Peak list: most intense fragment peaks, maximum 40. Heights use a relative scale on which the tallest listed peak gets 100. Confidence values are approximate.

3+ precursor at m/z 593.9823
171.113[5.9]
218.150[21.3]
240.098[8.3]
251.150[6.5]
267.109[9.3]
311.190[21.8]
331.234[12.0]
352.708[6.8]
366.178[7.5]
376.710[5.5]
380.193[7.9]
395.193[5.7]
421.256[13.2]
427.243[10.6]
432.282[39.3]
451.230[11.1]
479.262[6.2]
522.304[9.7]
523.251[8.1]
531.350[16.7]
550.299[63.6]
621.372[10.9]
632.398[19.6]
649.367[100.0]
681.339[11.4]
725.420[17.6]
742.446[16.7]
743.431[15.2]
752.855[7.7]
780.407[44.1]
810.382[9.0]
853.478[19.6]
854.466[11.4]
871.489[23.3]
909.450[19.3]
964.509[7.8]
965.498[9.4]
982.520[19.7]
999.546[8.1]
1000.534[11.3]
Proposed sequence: VAIHEVMEQQ[Ammonia-loss]TVTIAK, 50%; or VAIHEVMEQ[Ammonia-loss]QTVTIAK, 25%
The fragments leave the site open.
Observed mass: 1778.925 Da
Peak identities for the leading candidate: b2+ at 171.113, y2+ at 218.150, int(QQ[Ammonia-loss]) at 240.098, int(IH) at 251.150, int(HE) at 267.109, y3+ at 331.234, int(HEV) at 366.178, int(IHE) at 380.193, b4+ at 421.256, y8-H2O++ at 427.243, y4+ at 432.282, int(AIHE) at 451.230, int(IHEV) at 479.262, a5+ at 522.304, y5+ at 531.350, b5+ at 550.299, a6+ at 621.372, y6+ at 632.398, b6+ at 649.367, y7-H2O+ at 725.420, y7+ at 743.431, b7+ at 780.407, y8-H2O+ at 853.478, y8-NH3+ at 854.466, y8+ at 871.489, b8+ at 909.450, y9-H2O+ at 982.520, y9+ at 1000.534

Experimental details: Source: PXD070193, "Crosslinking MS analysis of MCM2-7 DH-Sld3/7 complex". In terms of species, the sample is from Saccharomyces cerevisiae. Conditions of this sample: run type: fraction series; material: purified MCM2-7 double hexamer-Sld3/Sld7 protein complex; treatment: BS3 crosslinking; dose: 5 mM BS3; extract: tryptic peptides, size exclusion enriched crosslinked peptides; fraction: SEC fraction 9. Protease used: trypsin. Data were collected on Orbitrap Fusion Lumos.